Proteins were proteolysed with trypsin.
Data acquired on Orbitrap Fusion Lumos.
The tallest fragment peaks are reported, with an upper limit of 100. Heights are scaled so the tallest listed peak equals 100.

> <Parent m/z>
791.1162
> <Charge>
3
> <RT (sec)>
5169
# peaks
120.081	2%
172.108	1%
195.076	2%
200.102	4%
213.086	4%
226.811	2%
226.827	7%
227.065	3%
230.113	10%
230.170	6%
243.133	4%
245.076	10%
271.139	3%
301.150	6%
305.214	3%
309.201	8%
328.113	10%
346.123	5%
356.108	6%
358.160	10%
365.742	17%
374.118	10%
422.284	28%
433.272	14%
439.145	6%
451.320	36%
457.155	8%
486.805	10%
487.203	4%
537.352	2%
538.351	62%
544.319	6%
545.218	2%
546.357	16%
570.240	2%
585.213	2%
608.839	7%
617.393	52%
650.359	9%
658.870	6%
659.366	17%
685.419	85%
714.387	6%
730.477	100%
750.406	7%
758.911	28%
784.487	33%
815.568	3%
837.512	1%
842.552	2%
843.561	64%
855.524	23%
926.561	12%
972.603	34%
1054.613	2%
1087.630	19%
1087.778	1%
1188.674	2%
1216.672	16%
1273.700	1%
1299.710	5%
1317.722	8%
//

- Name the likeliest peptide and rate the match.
  [TMTpro]-QLALIEDETQAAVFSK[TMTpro], probability 99%

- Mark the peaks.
  * 730.477 = b4+
* 685.419 = y3+
* 843.561 = b5+
* 538.351 = y2+
* 617.393 = b3+
* 451.320 = y1+
* 972.603 = b6+
* 784.487 = y4+
* 855.524 = y5+
* 1087.630 = b7+
* 546.357 = b2+
* 1216.672 = b8+
* 433.272 = b1+
* 926.561 = y6+
* 358.160 = int IED
* 245.076 = int ED
* 328.113 = int DET-H2O
* 374.118 = int EDE
* 230.113 = int TQ
* 1317.722 = b9+
* 301.150 = int TQA
* 356.108 = int EDE-H2O
* 346.123 = int DET
* 1299.710 = b9-H2O+
* 487.203 = int IEDE
* 243.133 = int IE
* 200.102 = int QA
* 227.065 = int ED-H2O
* 305.214 = tag ion
* 271.139 = int QAA
* 815.568 = a5+
* 1054.613 = y7+
* 120.081 = imm F
* 1188.674 = a8+
* 837.512 = y5-H2O+
* 172.108 = int QA-CO

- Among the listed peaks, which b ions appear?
  b1, b2, b3, b4, b5, b6, b7, b8 and b9.